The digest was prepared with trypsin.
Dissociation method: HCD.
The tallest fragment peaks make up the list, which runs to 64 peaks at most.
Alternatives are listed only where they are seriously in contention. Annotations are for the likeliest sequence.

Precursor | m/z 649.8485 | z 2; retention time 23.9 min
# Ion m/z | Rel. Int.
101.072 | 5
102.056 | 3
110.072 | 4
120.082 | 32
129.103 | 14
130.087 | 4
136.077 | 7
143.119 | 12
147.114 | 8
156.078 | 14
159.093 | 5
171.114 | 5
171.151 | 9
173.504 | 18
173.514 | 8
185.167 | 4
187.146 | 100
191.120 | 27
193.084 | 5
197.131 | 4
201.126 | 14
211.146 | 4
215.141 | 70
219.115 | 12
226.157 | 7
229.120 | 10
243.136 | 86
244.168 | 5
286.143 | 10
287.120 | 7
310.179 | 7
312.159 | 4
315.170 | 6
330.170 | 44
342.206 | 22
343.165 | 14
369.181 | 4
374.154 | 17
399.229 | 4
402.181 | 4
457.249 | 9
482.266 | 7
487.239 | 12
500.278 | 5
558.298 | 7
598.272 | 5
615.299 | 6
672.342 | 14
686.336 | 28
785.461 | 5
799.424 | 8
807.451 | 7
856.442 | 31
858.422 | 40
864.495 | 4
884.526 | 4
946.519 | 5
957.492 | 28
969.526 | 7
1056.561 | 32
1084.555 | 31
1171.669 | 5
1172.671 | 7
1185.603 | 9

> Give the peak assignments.
147.11 is y1, 310.18 is y2, 457.25 is y3, 558.30 is y4, 672.34 is y5, 858.42 is y6, 957.49 is y7, 1056.56 is y8, 1185.60 is y9, 243.14 is b2, 342.21 is b3, 129.10 is y1-H2O, 130.09 is y1-NH3, 215.14 is a2, 402.18 is internal WNT, 102.06 is immonium E, 120.08 is immonium F, 136.08 is immonium Y, 159.09 is immonium W

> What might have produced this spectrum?
1) IEVVWNTFYK (almost certain, 99%)

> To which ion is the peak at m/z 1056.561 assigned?
m/z 1056.561 is identified as y8, representing the last 8 residues (VVWNTFYK), charge 1+.

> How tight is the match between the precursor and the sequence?
The error is +9.1 ppm relative to the theoretical m/z of 649.8426.